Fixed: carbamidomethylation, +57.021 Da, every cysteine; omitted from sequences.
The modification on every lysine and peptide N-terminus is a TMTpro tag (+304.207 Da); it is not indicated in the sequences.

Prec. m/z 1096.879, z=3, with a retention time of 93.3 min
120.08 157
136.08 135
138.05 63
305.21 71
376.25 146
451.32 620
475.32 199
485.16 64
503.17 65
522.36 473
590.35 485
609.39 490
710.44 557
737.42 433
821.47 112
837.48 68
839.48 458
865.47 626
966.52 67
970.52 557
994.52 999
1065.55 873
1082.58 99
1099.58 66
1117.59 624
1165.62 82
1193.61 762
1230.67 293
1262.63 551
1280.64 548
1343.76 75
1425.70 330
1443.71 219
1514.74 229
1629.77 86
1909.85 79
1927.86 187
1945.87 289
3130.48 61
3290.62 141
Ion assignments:
451.32,y1 +K
522.36,y2 +A
609.39,y3 +S
710.44,y4 +T
839.48,y5 +E
970.52,y6 +M
1117.59,y7 +F
1230.67,y8 +L
1343.76,y9 +L
376.25,b1 +A
475.32,b2 +V
590.35,b3 +D
737.42,b4 +F
865.47,b5 +Q
994.52,b6 +E
1065.55,b7 +A
1193.61,b8 +Q
1280.64,b9 +S
1443.71,b10 +Y
1514.74,b11 +A
1629.77,b12 +D
1945.87,b15 +DNS
821.47,y5-H2O
1099.58,y7-H2O
1262.63,b9-H2O
1425.70,b10-H2O
1927.86,b15-H2O
837.48,a5
966.52,a6
1165.62,a8
120.08,imm F
136.08,imm Y
305.21,tag ion
Peptide candidates:
  AVDFQEAQSYADDNSLLFMETSAK, probability 99%
Molecular formula: C132[13C]14H224N30[15N]4O49S; Monoisotopic mass: 3287.6153 Da; Share of listed intensity explained: 95%; Cleavages seen: 21 of 23; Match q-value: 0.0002; Protein: Ras-related protein Rab-5A (Rab5a, M0RC99); Protein positions: 142-165; Species: Rattus norvegicus; Measured neutral mass: 3287.615 Da; Order not fixed by the main ion series: D13-S15

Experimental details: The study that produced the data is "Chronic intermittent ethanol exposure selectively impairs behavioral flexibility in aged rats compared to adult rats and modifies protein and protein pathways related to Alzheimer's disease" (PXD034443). Organism: Rattus norvegicus. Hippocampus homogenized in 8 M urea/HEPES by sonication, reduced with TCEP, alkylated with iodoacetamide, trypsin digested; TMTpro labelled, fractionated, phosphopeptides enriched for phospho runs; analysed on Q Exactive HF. Recorded for this sample: material: hippocampus; time: aged (70 weeks old at start); tmt mix: ethanol gavage and water gavage rats; fraction: 20. The peptides result from digestion with trypsin. The experiment used Q Exactive HF as its mass spectrometer.